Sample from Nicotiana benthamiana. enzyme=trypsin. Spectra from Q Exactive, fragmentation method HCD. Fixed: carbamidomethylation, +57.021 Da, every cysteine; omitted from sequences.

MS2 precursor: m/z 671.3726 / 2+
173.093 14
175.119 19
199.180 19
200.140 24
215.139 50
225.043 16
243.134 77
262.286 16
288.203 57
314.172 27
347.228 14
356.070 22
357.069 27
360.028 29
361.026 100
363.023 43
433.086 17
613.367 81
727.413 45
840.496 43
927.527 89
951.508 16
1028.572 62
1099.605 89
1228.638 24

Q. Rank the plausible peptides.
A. LEATSLNPLDLR - 99%

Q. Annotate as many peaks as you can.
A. int. AT 173.093, y1 175.119, a2 215.139, b2 243.134, y2 288.203, b3 314.172, y5 613.367, y6 727.413, y7 840.496, y8 927.527, y9 1028.572, y10 1099.605

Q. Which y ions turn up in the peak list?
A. y1, y2, y5, y6, y7, y8, y9 and y10.

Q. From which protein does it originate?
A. Quinone-oxidoreductase homolog, chloroplastic (LOC104229587, A0A1U7X255, Nicotiana sylvestris), residues 40 to 51; the same sequence is also encoded elsewhere (other genes: 2).